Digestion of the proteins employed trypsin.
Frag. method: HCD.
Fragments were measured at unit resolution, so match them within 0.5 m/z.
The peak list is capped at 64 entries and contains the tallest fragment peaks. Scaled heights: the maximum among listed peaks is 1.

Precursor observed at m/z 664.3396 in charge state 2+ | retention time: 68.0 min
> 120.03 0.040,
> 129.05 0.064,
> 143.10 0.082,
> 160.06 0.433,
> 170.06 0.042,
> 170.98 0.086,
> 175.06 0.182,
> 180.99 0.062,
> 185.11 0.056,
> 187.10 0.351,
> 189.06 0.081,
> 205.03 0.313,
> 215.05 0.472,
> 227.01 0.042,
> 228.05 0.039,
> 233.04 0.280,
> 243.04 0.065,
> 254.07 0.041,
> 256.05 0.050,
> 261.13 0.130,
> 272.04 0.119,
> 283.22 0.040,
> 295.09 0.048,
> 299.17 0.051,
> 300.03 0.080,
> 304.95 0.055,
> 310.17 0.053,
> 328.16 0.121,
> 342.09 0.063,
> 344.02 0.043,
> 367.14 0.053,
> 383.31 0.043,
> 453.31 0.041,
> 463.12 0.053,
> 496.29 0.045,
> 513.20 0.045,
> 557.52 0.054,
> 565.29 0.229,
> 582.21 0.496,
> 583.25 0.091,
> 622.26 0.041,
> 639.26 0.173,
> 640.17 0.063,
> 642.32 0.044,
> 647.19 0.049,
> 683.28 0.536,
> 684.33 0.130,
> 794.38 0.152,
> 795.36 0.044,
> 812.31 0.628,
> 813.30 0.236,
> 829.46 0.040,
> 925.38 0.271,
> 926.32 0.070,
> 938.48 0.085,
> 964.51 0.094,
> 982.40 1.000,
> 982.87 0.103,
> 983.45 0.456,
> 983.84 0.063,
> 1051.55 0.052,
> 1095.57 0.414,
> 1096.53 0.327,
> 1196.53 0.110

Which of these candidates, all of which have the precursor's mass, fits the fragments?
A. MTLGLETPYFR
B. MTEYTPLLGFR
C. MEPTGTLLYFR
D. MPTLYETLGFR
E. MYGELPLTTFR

MTLGLETPYFR, labeled A.

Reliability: confident
What each peak is: imm F (120.03); y1 (175.06); a2 (205.03); b2-H2O (215.05); b2 (233.04); b3-H2O (328.16); y5(2+) (342.09); y7(2+) (463.12); y4-NH3 (565.29); y4 (582.21); y4+i (583.25); y5 (683.28); y5+i (684.33); y6-H2O (794.38); y6 (812.31); y6+i (813.30); y7 (925.38); y7+i (926.32); y8-H2O (964.51); y8 (982.40); y9 (1095.57); y9+i (1096.53); y10 (1196.53)